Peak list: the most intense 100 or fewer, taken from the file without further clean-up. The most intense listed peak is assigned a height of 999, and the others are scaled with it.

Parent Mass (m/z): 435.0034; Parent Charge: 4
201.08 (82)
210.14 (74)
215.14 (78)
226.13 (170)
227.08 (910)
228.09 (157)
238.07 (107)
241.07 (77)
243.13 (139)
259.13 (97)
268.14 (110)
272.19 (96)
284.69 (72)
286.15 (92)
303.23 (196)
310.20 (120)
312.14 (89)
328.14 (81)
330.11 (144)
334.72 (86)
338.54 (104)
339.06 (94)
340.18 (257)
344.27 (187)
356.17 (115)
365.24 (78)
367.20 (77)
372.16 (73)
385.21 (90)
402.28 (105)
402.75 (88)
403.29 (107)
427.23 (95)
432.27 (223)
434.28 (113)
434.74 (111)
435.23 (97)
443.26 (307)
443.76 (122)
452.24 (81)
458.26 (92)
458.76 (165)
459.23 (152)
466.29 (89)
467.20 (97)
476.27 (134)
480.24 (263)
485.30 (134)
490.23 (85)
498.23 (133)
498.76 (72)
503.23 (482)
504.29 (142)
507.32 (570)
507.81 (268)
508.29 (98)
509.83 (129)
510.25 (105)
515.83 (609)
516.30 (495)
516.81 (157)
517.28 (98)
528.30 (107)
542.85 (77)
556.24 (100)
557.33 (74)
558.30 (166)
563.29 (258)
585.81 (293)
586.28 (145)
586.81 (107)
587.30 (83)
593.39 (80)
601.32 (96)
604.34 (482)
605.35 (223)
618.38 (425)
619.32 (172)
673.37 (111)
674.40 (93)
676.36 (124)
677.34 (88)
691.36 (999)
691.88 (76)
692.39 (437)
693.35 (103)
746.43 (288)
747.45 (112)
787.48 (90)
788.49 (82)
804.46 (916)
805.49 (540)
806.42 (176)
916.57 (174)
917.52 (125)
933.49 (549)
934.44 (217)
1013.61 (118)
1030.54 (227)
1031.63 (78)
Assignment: IIEEAPAPGIKSEVRK
Probability: 99%
Mods: none
Share of listed intensity explained: 27%
Bonds covered: 11 of 15
Protein match: Methylcrotonoyl-CoA carboxylase subunit alpha, mitochondrial (MCCC1, Q96RQ3)
Residues: 285-300
Protein's organism: Homo sapiens
Precursor neutral mass: 1735.984 Da
Annotated peaks: 227.08 is b(2), 303.23 is y(2), 328.14 is a(3), 356.17 is b(3), 402.28 is y(3), 458.76 is y(8)(2+), 467.20 is b(4)-H2O, 485.30 is b(4), 507.32 is y(9)(2+), 542.85 is y(10)(2+), 556.24 is b(5), 618.38 is y(5), 619.32 is y(5) isotope, 691.36 is y(13)(2+), 746.43 is y(6), 747.45 is y(6) isotope, 916.57 is y(8), 917.52 is y(8) isotope, 1013.61 is y(9)

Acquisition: Taxon: Homo sapiens. Peptides were produced with trypsin as the protease. The mass spectrometer used was LTQ Orbitrap, with HCD as the fragmentation method. MS2 resolution: low (0.5 m/z tolerance).